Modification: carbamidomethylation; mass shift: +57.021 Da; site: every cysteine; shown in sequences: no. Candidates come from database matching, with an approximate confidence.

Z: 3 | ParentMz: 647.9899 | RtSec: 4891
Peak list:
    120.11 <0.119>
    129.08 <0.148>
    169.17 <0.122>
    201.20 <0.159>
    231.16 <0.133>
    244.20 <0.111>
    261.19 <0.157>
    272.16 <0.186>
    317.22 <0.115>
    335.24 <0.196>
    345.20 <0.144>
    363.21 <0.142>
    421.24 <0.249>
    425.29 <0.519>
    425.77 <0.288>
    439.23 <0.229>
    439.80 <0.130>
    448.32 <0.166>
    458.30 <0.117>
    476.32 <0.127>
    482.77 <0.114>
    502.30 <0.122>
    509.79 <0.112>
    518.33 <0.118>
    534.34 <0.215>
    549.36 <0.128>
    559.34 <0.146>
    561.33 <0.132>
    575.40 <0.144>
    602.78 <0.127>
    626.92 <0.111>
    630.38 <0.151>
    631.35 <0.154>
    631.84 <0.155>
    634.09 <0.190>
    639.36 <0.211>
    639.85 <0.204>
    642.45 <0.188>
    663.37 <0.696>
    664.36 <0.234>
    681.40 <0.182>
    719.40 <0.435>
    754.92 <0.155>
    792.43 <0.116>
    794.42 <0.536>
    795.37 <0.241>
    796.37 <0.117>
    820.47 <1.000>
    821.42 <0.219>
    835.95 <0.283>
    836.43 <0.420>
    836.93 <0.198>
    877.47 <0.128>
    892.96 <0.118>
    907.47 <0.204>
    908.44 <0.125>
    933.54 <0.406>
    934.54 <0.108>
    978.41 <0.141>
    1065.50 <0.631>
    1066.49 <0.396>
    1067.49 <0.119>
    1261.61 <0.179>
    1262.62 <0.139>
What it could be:
1) (+43.01)-DLSGKHPVSALMEICNK [0.70]
Measured neutral mass: 1940.948 Da
Annotation: 244.20 [a2 or y2-NH3], 261.19 [y2], 272.16 [b2], 421.24 [y3], 439.23 [b8^2], 482.77 [b9^2], 518.33 [b10^2], 534.34 [y4], 631.35 [y11^2 or b12-H2O^2], 663.37 [y5], 681.40 [b6], 792.43 [y14^2], 794.42 [y6], 795.37 [y6 M+1], 835.95 [y15^2], 877.47 [b8], 907.47 [y7], 908.44 [y7 M+1], 978.41 [y8], 1065.50 [y9], 1066.49 [y9 M+1], 1261.61 [y11], 1262.62 [y11 M+1]

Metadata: Sample: Homo sapiens. The digesting enzyme was trypsin. The peptide ions were fragmented by HCD; the mass spectrometer was Orbitrap Fusion Lumos. Expect fragment mass errors of up to 0.5 m/z.